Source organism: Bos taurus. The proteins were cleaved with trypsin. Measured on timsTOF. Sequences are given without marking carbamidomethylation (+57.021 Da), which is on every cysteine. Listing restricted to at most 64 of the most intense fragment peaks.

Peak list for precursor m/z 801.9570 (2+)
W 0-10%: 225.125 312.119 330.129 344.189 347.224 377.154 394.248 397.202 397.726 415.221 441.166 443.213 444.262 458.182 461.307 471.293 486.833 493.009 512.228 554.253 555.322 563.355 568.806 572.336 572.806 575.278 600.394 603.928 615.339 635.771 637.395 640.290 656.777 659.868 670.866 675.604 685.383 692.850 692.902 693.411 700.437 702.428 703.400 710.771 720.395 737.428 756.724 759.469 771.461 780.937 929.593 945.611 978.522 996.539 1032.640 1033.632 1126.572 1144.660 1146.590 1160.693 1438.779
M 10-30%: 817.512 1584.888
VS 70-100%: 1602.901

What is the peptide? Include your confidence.
EAEIQSKPIFITVK
Confidence: 99%

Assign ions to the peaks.
312.119 b3-H2O; 330.129 b3; 344.189 internal-QSK; 347.224 y3; 443.213 b4; 471.293 internal-PIFI; 554.253 b5-NH3; 572.336 y10-NH3 2+; 637.395 y11 2+; 640.290 b6-H2O; 670.866 b12-NH3 2+; 692.902 y12-H2O 2+; 693.411 y12-NH3 2+; 720.395 b13-NH3 2+; 737.428 y13 2+; 817.512 y7; 945.611 y8; 978.522 b9-H2O; 996.539 b9; 1032.640 y9; 1126.572 b10-NH3; 1160.693 y10; 1438.779 b13-H2O; 1602.901 prec

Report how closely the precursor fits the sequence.
Referenced to the computed m/z of 801.9587, the error is -2.1 ppm.

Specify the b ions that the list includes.
b3, b4 and b9.

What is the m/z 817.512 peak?
The signal at m/z 817.512 is annotated y7: the last 7 residues (PIFITVK), charge 1+.

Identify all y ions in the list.
y3, y7, y8, y9, y10, y11 and y13.